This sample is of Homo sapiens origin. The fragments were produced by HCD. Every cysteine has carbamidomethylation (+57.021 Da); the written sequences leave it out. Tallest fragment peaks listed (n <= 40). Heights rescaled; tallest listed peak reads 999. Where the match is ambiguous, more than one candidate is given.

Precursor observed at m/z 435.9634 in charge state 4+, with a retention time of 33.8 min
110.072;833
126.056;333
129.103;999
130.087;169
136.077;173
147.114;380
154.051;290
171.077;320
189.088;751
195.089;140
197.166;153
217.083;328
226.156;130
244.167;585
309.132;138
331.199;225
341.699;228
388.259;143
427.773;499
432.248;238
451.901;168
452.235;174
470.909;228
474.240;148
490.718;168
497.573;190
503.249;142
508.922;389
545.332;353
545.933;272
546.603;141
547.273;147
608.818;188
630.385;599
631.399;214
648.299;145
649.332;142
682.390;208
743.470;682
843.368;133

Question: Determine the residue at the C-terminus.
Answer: K = lysine.

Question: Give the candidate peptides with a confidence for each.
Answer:
* SENGHYELEHLSTPK 0.99

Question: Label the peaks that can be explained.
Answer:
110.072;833 imm H
126.056;333 none
129.103;999 y1-H2O
130.087;169 y1-NH3
136.077;173 imm Y
147.114;380 y1
154.051;290 none
171.077;320 none
189.088;751 a2
195.089;140 internal GH
197.166;153 none
217.083;328 b2
226.156;130 y2-H2O
244.167;585 y2
309.132;138 internal NGH
331.199;225 none
341.699;228 y6++
388.259;143 none
427.773;499 none
432.248;238 y4
451.901;168 y11+++
452.235;174 y11+++ M+1
470.909;228 y12+++
474.240;148 none
490.718;168 none
497.573;190 none
503.249;142 none
508.922;389 y13+++
545.332;353 y5
545.933;272 none
546.603;141 none
547.273;147 none
608.818;188 y10++
630.385;599 none
631.399;214 none
648.299;145 none
649.332;142 none
682.390;208 y6
743.470;682 none
843.368;133 none